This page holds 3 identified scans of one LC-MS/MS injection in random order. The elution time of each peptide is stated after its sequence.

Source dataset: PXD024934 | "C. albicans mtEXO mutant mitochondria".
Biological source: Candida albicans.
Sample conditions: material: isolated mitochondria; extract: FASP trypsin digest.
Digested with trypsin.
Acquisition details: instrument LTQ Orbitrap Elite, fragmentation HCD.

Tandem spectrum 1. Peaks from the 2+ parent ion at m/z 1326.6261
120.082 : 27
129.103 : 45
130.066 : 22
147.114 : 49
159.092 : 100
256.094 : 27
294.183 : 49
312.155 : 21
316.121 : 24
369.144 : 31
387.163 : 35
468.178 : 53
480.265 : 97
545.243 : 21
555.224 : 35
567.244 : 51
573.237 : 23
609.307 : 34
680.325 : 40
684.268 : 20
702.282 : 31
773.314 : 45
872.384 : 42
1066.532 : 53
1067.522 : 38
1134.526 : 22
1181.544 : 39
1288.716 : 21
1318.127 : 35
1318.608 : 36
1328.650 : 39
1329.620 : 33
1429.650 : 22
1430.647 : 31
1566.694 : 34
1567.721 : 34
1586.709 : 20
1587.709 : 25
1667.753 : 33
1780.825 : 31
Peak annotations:
- 147.114: y1
- 294.183: y2
- 480.265: y3
- 609.307: y4
- 1066.532: y8
- 1181.544: y9
- 1328.650: y10
- 1429.650: y11
- 1566.694: y12
- 1667.753: y13
- 1780.825: y14
- 316.121: b3
- 573.237: b5
- 702.282: b6
- 773.314: b7
- 872.384: b8
- 1586.709: b14
- 129.103: y1-H2O
- 369.144: b4-H2O
- 555.224: b5-H2O
- 684.268: b6-H2O
- 545.243: a5
- 1318.127: precursor-NH3++
- 120.082: imm F
- 159.092: imm W
- 1430.647: y11 isotope
- 1587.709: b14 isotope
Top hit: EGEAWEAVLTHTFN[+0.9840]SEQLEWFK
ID confidence: highly likely
RT: 165.3 min

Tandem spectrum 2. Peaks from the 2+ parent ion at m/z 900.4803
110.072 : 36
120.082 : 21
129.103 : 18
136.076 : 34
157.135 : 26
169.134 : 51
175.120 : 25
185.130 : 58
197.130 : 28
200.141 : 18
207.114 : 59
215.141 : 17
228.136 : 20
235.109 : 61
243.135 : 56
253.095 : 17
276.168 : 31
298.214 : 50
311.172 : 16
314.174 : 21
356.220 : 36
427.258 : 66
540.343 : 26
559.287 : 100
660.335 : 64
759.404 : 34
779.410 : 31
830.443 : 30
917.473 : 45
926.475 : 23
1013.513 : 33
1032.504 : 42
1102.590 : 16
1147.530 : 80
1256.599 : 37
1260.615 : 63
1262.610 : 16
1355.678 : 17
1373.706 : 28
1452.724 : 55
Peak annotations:
- 175.120: y1
- 276.168: y2
- 559.287: y5
- 660.335: y6
- 759.404: y7
- 830.443: y8
- 917.473: y9
- 1032.504: y10
- 1147.530: y11
- 1260.615: y12
- 1373.706: y13
- 185.130: b2
- 298.214: b3
- 427.258: b4
- 540.343: b5
- 1355.678: y13-H2O
- 157.135: a2
- 215.141: int(LE-CO)
- 243.135: int(LE)
- 356.220: int(LLE)
Top hit: ALLELLDDSAVTPGETR
ID confidence: almost certain
RT: 125.2 min

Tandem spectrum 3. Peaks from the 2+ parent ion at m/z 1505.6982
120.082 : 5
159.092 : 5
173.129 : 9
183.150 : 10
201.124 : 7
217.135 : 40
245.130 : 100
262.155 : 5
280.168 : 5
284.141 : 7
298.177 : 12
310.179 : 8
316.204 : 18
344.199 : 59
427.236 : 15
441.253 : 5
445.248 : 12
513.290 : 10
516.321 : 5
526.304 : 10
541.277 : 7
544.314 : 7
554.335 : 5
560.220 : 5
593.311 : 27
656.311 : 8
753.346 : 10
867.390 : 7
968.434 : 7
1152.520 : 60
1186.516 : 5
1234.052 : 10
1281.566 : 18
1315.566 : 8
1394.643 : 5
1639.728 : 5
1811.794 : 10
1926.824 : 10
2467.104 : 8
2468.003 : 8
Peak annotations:
- 310.179: y2
- 593.311: y4
- 753.346: y5
- 867.390: y6
- 968.434: y7
- 1152.520: y9
- 1281.566: y10
- 1394.643: y11
- 1639.728: y13
- 1811.794: y15
- 1926.824: y16
- 2467.104: y21
- 1234.052: y21++
- 201.124: b2
- 298.177: b3
- 445.248: b4
- 544.314: b5
- 280.168: b3-H2O
- 427.236: b4-H2O
- 526.304: b5-H2O
- 173.129: a2
- 516.321: a5
- 217.135: int(PF-CO)
- 245.130: int(PF)
- 284.141: int(PW)
- 344.199: int(VPF)
- 441.253: int(PFVP)
- 541.277: int(PISGW)
- 554.335: int(PFVPI)
- 560.220: int(PSTNC[+57.0215])
- 656.311: int(PISGWN[+0.9840])
- 120.082: imm F
- 159.092: imm W
Top hit: TVPFVPISGWN[+0.9840]GDNMIEPSTNC[+57.0215]PWYK
ID confidence: highly likely
RT: 152.4 min